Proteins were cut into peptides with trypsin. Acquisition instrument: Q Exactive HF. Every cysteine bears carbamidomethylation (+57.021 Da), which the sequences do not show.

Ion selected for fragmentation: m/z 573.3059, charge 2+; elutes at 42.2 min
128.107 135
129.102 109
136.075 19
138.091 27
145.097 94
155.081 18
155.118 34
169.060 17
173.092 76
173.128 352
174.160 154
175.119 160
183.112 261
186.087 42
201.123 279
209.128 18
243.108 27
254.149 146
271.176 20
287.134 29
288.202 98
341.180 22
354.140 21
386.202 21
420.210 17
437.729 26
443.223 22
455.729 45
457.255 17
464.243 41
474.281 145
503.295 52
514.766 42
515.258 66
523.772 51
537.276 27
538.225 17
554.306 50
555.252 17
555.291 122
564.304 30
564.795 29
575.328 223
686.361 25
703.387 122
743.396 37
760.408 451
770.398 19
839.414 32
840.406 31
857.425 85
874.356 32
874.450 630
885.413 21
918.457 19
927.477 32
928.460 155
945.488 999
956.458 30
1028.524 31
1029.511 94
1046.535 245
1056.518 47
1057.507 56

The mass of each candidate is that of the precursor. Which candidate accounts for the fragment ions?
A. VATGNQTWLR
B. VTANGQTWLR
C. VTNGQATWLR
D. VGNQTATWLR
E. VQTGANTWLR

VTANGQTWLR, candidate B. Totals of matched b and y ions: 10 for A, 14 for B, 8 for C, 6 for D and 8 for E.

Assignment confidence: 0.99
Assigned peaks: internal TA-CO at 145.097; internal TA-H2O at 155.081; internal TA at 173.092; a2 at 173.128; y1 at 175.119; b2-H2O at 183.112; internal AN at 186.087; b2 at 201.123; internal ANG at 243.108; b3-H2O at 254.149; y2-NH3 at 271.176; internal TAN at 287.134; y2 at 288.202; b4 at 386.202; y7 2+ at 437.729; b5 at 443.223; y3-NH3 at 457.255; y8-H2O 2+ at 464.243; y3 at 474.281; y9-H2O 2+ at 514.766; y9-NH3 2+ at 515.258; y9 2+ at 523.772; p-H2O 2+ at 564.304; p-NH3 2+ at 564.795; y4 at 575.328; y5-NH3 at 686.361; y5 at 703.387; y6 at 760.408; y7-NH3 at 857.425; y7 at 874.450; y8-H2O at 927.477; y8-NH3 at 928.460; y8 at 945.488; y9-H2O at 1028.524; y9-NH3 at 1029.511; y9 at 1046.535